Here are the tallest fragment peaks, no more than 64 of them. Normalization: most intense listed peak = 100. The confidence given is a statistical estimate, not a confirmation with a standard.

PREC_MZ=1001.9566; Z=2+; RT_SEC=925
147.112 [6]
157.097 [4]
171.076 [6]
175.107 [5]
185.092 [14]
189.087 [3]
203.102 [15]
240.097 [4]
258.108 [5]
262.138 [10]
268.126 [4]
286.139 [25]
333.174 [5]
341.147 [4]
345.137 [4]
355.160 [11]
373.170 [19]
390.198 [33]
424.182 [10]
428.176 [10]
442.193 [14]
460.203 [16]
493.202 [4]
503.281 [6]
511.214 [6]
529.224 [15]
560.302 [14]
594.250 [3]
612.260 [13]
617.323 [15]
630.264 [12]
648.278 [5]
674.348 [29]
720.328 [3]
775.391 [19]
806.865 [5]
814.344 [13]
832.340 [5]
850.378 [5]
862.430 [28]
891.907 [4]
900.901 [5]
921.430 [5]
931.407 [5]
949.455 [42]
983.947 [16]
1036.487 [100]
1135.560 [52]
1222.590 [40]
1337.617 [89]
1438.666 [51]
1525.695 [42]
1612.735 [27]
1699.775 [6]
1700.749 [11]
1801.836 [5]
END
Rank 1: TTTSSSTN(deam)SVSSSTGGGLGADK
Assignment confidence: 0.99
Error: +0.6 ppm
Intensity explained: 80%
Bonds covered: 20 of 21
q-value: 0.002
Observed mass: 2001.899 Da
Order taken from the database: none
Ion assignments: {"y(1)": 147.112, "y(2)": 262.138, "y(3)": 333.174, "y(4)": 390.198, "y(5)": 503.281, "y(6)": 560.302, "y(7)": 617.323, "y(8)": 674.348, "y(9)": 775.391, "y(10)": 862.430, "y(11)": 949.455, "y(12)": 1036.487, "y(13)": 1135.560, "y(14)": 1222.590, "y(15)": 1337.617, "y(16)": 1438.666, "y(17)": 1525.695, "y(18)": 1612.735, "y(18)^2": 806.865, "y(19)": 1699.775, "y(19)^2": 850.378, "y(20)^2": 900.901, "b(2)": 203.102, "y(20)-H2O^2": 891.907, "b(2)-H2O": 185.092, "b(3)-H2O": 286.139, "b(4)-H2O": 373.170, "b(5)-H2O": 460.203, "b(7)-H2O": 648.278, "a(2)": 175.107, "int(TS-H2O)": 171.076, "int(TS)": 189.087}

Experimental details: Digestion of the proteins employed trypsin. For these measurements the instrument was Q Exactive Plus.